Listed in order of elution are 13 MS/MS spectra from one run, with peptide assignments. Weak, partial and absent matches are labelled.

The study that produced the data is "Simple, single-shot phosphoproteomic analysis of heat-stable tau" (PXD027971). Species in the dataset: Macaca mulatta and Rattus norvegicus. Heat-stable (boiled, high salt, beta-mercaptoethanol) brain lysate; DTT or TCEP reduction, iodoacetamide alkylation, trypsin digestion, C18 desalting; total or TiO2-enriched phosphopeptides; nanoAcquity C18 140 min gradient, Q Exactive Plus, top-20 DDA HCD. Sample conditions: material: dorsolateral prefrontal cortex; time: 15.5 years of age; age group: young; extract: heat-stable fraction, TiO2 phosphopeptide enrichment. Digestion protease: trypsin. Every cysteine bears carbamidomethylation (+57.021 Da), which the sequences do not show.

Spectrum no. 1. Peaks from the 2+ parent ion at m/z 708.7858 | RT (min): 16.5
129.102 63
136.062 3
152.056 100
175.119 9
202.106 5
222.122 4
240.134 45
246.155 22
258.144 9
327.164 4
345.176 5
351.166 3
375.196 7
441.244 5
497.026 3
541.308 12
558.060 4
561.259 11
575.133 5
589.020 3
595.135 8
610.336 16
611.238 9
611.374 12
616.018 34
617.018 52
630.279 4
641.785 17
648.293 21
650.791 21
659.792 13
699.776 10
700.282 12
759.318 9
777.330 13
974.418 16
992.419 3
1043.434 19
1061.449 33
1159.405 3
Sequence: EKSS(ph)QESGEEAR
Estimated confidence: moderate, 80%
Competing matches: EKS(ph)SQESGEEAR [very weak, 15%]
Localization is not certain.
Fragment annotation for the first candidate:
- 175.119: y1
- 240.134: b2-18
- 246.155: y2
- 258.144: b2
- 327.164: b3-18
- 345.176: b3
- 375.196: y3
- 561.259: y5
- 630.279: y6-18
- 648.293: y6
- 659.792: precursor-98^2+
- 699.776: precursor-18^2+
- 700.282: precursor-18^2+ M+1
- 759.318: y7-18
- 777.330: y7
- 974.418: y9-98
- 1061.449: y10-98
- 1159.405: y10

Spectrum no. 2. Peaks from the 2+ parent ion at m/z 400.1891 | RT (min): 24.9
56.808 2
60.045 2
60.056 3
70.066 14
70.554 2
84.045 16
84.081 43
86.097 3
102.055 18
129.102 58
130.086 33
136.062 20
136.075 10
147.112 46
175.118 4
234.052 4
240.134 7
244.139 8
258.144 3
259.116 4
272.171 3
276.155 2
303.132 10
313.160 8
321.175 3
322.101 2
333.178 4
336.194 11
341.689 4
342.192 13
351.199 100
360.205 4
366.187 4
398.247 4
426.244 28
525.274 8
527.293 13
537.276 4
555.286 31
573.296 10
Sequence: no confident match

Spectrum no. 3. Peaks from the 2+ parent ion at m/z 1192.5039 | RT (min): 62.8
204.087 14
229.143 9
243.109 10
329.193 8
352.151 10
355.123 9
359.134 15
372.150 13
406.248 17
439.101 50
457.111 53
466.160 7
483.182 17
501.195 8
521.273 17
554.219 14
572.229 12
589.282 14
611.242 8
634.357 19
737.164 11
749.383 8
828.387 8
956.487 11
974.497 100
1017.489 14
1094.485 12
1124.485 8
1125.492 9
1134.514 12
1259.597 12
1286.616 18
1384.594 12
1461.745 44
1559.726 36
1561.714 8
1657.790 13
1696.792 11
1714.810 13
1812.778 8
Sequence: EENQAGPEATTS(ph)DPQDLDMKK
Estimated confidence: weak, 60%
Competing matches: EENQAGPEATT(ph)SDPQDLDMKK [very weak, 20%]; EENQAGPEAT(ph)TSDPQDLDMKK [very weak, 5%]
Localization is not certain.
Fragment annotation for the first candidate:
- 243.109: NQ internal
- 355.123: b3-18
- 372.150: ENQ internal
- 406.248: y3
- 483.182: b4-18
- 501.195: b4
- 521.273: y4
- 554.219: b5-18
- 572.229: b5
- 611.242: b6-18
- 634.357: y5
- 749.383: y6
- 956.487: y8-18
- 974.497: y8
- 1259.597: y11-98
- 1657.790: y15-98
- 1714.810: y16-98
- 1812.778: y16

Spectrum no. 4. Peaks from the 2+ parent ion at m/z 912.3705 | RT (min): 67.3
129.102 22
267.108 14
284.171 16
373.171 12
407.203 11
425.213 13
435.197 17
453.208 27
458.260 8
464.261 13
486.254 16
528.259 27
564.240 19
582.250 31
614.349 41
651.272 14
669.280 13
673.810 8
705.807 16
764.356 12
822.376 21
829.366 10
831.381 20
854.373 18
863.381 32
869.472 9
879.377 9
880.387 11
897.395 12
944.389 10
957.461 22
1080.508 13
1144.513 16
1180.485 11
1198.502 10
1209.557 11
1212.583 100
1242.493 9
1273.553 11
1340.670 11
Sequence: ESVHESIDTMS(ph)PM(ox)HK
Estimated confidence: strong, 90%
Competing matches: ESVHESIDT(ph)MSPM(ox)HK [very weak, 10%]
Localization is not certain.
Modifications: phosphorylation on S11 and oxidation on M13; Formula: C71H115N20O30PS2; Cleavages seen: 6 of 14
Fragment annotation for the first candidate:
- 129.102: y1-18
- 267.108: HE internal
- 284.171: y2
- 425.213: a4
- 435.197: b4-18
- 453.208: b4
- 464.261: y4-64
- 528.259: y4
- 564.240: b5-18
- 582.250: b5
- 651.272: b6-18
- 669.280: b6
- 705.807: y12-98^2+
- 764.356: b7-18
- 829.366: y7-98
- 863.381: precursor-98^2+
- 879.377: b8-18
- 897.395: b8
- 944.389: y8-98
- 1144.513: y10-98
- 1198.502: b11-98
- 1242.493: y10
- 1273.553: y11-98

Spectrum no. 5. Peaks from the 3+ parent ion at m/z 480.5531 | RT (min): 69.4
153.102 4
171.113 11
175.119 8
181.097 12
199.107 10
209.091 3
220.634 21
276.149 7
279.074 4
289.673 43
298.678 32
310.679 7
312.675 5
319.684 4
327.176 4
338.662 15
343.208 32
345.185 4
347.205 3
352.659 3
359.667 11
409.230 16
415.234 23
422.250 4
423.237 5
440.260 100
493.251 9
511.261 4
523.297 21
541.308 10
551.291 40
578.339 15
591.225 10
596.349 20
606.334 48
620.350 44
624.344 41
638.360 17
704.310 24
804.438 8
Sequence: SRT(ph)PSLPT(ph)PPAR
Estimated confidence: weak, 45%
Competing matches: S(ph)RTPSLPT(ph)PPAR [very weak, 25%]; SRTPS(ph)LPT(ph)PPAR [very weak, 20%]; SRT(ph)PS(ph)LPTPPAR [very weak, 5%]
Localization is not certain.
Fragment annotation for the first candidate:
- 175.119: y1
- 220.634: y4^2+
- 279.074: T(ph)P internal
- 310.679: y6-98^2+
- 312.675: b6-98^2+
- 327.176: b3-98
- 343.208: y3
- 352.659: b6-18^2+
- 359.667: y6^2+
- 422.250: y4-18
- 423.237: y4-17
- 440.260: y4
- 511.261: b5-98
- 523.297: y5-98
- 591.225: b5-18
- 620.350: y6-98
- 624.344: b6-98
- 704.310: b6-18

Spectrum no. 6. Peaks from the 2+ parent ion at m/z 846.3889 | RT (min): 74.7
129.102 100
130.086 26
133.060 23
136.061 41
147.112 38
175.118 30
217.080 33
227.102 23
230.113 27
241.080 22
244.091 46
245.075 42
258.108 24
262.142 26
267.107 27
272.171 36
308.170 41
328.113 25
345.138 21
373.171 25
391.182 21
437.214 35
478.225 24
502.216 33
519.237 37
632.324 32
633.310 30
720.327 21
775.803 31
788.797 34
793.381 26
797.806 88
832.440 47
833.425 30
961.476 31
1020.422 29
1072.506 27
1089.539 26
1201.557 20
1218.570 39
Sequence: not identified

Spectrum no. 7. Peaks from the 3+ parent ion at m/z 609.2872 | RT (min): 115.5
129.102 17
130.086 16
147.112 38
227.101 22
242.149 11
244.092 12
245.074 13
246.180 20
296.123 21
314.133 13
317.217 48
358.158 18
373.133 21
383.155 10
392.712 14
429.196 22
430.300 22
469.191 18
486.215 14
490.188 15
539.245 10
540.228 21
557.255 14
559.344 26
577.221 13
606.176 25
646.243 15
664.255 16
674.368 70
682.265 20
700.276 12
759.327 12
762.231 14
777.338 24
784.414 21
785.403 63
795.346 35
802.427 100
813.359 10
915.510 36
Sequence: ETS(ph)PESSLIQDEIAVK
Estimated confidence: moderate, 75%
Competing matches: ET(ph)SPESSLIQDEIAVK [very weak, 10%]; ETSPES(ph)SLIQDEIAVK [very weak, 10%]
Localization is not certain.
Fragment annotation for the first candidate:
- 129.102: y1-18
- 130.086: y1-17
- 147.112: y1
- 227.101: PE internal
- 242.149: IQ internal
- 244.092: QD internal
- 245.074: DE internal
- 246.180: y2
- 296.123: PES-18 internal
- 314.133: PES internal
- 317.217: y3
- 358.158: DEI internal
- 373.133: QDE internal
- 392.712: y7-18^2+
- 429.196: DEIA internal
- 430.300: y4
- 486.215: IQDE internal
- 559.344: y5
- 606.176: b5-18
- 674.368: y6
- 700.276: b7-98
- 784.414: y7-18
- 785.403: y7-17
- 802.427: y7
- 813.359: b8-98
- 915.510: y8

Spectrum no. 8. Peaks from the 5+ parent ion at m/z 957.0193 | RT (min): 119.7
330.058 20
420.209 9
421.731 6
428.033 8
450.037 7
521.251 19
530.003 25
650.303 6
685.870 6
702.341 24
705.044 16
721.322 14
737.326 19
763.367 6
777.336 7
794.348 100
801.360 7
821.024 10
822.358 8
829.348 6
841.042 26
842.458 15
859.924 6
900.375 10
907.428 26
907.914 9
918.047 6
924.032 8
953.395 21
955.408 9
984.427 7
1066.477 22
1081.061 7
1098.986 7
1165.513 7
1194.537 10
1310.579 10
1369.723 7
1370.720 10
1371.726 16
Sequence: none found

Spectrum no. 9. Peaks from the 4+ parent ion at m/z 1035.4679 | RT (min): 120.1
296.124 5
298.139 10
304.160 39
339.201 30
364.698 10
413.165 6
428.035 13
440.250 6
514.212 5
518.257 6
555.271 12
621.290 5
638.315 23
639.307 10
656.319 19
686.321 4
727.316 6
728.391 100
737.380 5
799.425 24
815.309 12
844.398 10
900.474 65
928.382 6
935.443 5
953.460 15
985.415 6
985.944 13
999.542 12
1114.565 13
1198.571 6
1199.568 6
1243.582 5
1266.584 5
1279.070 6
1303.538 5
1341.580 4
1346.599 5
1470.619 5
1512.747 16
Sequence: ESPLQTPAEDGSEELGSETSDAKST(ph)PTAEDVTAPLVDER
Estimated confidence: very weak, 30%
Competing matches: ESPLQTPAEDGSEELGSETSDAKS(ph)TPTAEDVTAPLVDER [very weak, 20%]; ESPLQTPAEDGSEELGSETS(ph)DAKSTPTAEDVTAPLVDER [very weak, 15%]; ESPLQTPAEDGSEELGS(ph)ETSDAKSTPTAEDVTAPLVDER [very weak, 15%]; something else [very weak, 20%]
Localization is not certain.
Fragment annotation for the first candidate:
- 296.124: b3-18
- 298.139: PAE internal
- 304.160: y2
- 339.201: PLQ internal
- 364.698: y6^2+
- 413.165: PAED internal
- 440.250: PLQT internal
- 514.212: PTAED internal
- 518.257: y4
- 555.271: b5
- 638.315: b6-18
- 656.319: b6
- 728.391: y6
- 799.425: y7
- 900.474: y8
- 935.443: b9-18
- 953.460: b9
- 999.542: y9
- 1114.565: y10
- 1341.580: b13
- 1470.619: b14
- 1512.747: y14

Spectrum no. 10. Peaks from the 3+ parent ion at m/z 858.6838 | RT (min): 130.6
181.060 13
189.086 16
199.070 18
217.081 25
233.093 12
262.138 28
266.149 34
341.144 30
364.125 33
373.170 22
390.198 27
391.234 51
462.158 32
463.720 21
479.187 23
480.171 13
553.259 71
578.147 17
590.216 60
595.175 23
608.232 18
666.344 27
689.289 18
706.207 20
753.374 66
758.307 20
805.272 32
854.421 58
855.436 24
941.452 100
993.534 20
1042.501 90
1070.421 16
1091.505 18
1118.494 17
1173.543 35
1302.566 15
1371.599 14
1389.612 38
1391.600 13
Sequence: QSS(ph)PDQVS(ph)PVSEMTSTSLYQDK
Estimated confidence: strong, 90%
Competing matches: QS(ph)SPDQVS(ph)PVSEMTSTSLYQDK [very weak, 5%]
Localization is not certain.
Modifications: phosphorylation on S3 and phosphorylation on S8; Formula: C100H162N26O47P2S; Cleavages seen: 11 of 21
Fragment annotation for the first candidate:
- 189.086: TS internal
- 199.070: b2-17
- 217.081: SE internal
- 233.093: MT internal
- 262.138: y2
- 341.144: PDQ internal
- 364.125: VS(ph)P internal
- 373.170: y3-17
- 390.198: y3
- 553.259: y4
- 578.147: b5-17
- 595.175: b5
- 666.344: y5
- 706.207: b6-17
- 753.374: y6
- 805.272: b7-17
- 854.421: y7
- 941.452: y8
- 1042.501: y9
- 1173.543: y10
- 1371.599: y12-18
- 1389.612: y12

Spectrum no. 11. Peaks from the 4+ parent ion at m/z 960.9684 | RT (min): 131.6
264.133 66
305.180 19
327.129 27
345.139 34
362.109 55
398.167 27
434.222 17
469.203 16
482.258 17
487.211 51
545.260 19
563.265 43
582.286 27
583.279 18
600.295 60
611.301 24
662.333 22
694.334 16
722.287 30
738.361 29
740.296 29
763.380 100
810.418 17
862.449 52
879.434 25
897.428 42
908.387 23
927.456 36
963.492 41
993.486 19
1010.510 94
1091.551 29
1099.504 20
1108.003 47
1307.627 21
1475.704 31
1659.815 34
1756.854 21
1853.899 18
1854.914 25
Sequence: no peptide assigned

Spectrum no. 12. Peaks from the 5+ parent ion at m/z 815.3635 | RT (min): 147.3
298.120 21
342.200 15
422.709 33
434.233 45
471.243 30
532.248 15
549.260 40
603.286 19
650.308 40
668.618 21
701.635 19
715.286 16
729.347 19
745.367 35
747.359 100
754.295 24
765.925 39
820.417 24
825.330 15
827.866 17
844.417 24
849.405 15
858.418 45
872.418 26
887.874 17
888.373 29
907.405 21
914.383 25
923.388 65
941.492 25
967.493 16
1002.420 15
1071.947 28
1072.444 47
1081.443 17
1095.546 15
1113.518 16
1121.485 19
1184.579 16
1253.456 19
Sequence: EETGHLMQAEDTSHHAAPMSVPEPHAATVS(ph)PPTDGTTR
Estimated confidence: moderate, 70%
Competing matches: EETGHLMQAEDTSHHAAPMSVPEPHAAT(ph)VSPPTDGTTR [very weak, 15%]
Localization is not certain.
Fragment annotation for the first candidate:
- 422.709: y8^2+
- 434.233: y4
- 532.248: PEPHA internal
- 549.260: y5
- 603.286: PEPHAA internal
- 650.308: y6
- 729.347: y7-18
- 745.367: y15-98^2+
- 747.359: y7
- 844.417: y8
- 858.418: y17-98^2+
- 887.874: b16^2+
- 888.373: b16^2+ M+1
- 907.405: y17^2+
- 914.383: b17-18^2+
- 923.388: b17^2+
- 1071.947: b20-18^2+
- 1072.444: b20-17^2+
- 1121.485: b21-18^2+
- 1184.579: y12-98

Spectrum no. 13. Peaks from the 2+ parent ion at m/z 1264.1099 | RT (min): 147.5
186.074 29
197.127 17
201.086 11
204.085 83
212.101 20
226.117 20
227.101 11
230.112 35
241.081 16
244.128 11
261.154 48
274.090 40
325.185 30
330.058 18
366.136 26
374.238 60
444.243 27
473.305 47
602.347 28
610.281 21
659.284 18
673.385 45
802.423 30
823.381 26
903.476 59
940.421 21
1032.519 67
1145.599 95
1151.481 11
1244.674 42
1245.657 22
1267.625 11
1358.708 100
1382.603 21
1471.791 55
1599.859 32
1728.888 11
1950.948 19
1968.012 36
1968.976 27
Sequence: LTQTS(ph)STEQLNVLETEAEVLNK
Estimated confidence: weak, 50%
Competing matches: LTQTSS(ph)TEQLNVLETEAEVLNK [weak, 40%]; LTQTSST(ph)EQLNVLETEAEVLNK [very weak, 5%]
Localization is not certain.
Fragment annotation for the first candidate:
- 197.127: b2-18
- 201.086: EA internal
- 212.101: TQ-18 internal
- 230.112: TQ internal
- 244.128: y2-17
- 261.154: y2
- 325.185: b3-18
- 374.238: y3
- 444.243: b4
- 473.305: y4
- 602.347: y5
- 673.385: y6
- 802.423: y7
- 903.476: y8
- 1032.519: y9
- 1145.599: y10
- 1151.481: b10-18
- 1244.674: y11
- 1358.708: y12
- 1382.603: b12
- 1471.791: y13
- 1599.859: y14
- 1728.888: y15